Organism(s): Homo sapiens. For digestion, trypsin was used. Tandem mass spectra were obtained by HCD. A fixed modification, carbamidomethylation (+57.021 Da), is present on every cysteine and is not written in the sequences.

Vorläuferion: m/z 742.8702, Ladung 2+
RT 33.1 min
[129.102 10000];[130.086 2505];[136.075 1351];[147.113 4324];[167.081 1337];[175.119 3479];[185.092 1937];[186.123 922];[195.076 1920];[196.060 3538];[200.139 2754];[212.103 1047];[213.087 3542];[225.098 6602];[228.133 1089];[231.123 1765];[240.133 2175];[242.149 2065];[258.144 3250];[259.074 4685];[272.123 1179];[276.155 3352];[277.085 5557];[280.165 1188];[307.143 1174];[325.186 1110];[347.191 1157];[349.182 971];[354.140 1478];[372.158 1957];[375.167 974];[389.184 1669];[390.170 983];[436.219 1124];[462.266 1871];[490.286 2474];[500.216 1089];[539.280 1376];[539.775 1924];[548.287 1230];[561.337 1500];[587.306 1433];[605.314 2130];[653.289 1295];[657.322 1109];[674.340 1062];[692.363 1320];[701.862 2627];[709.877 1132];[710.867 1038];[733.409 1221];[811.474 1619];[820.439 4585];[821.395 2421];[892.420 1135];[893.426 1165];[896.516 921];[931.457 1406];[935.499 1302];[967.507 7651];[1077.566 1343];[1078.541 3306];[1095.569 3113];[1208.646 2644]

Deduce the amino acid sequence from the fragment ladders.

The precursor appears at m/z 742.8702 with charge 2+; its neutral mass is 1483.726 Da.

y ions in order from the C-terminus, measured from water plus a proton (19.018):
y1 147.113: +128.095 = K
y2 276.155: +129.042 = E
y4 490.286: +214.131 = possibly L/I + T (order not shown)
y5 605.314: +115.028 = D
y6 733.409: +128.095 = K
y7 820.439: +87.030 = S
y8 967.507: +147.068 = F
y9 1095.569: +128.062 = Q
y10 1208.646: +113.077 = L/I
From: last y ion; to: whole peptide (MH+); difference: 276.09 = possibly E + M(+15.99) (order not shown)

From the N-terminus, the b series, with one proton (1.007) as its origin:
b2 277.085: +276.078 = possibly E + M(+15.99) (order not shown)
b3 390.170: +113.085 = L/I

Sequence with mass gaps: {276.078}LQFSKD{214.131}EK. Each L may be isoleucine.

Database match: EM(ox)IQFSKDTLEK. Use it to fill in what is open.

EM(ox) weighs 276.078, for the gap of 276.078.
TL weighs 214.132, for the gap of 214.131.
Its calculated mass is 1483.723 Da, and the precursor gives 1483.726.

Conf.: almost certain
Annotation: 129.10 -> y1-H2O, 130.09 -> y1-NH3, 147.11 -> y1, 213.09 -> b2-CH4SO, 242.15 -> int IQ, 258.14 -> y2-H2O, 259.07 -> b2-H2O, 276.16 -> y2, 277.09 -> b2, 372.16 -> b3-H2O, 389.18 -> int M(ox)IQ, 390.17 -> b3, 490.29 -> y4, 500.22 -> b4-H2O, 539.28 -> y9-H2O++, 539.78 -> y9-NH3++, 548.29 -> y9++, 587.31 -> y5-H2O, 605.31 -> y5, 710.87 -> prec-CH4SO++, 733.41 -> y6, 820.44 -> y7, 931.46 -> b8-CH4SO, 967.51 -> y8, 1077.57 -> y9-H2O, 1078.54 -> y9-NH3, 1095.57 -> y9, 1208.65 -> y10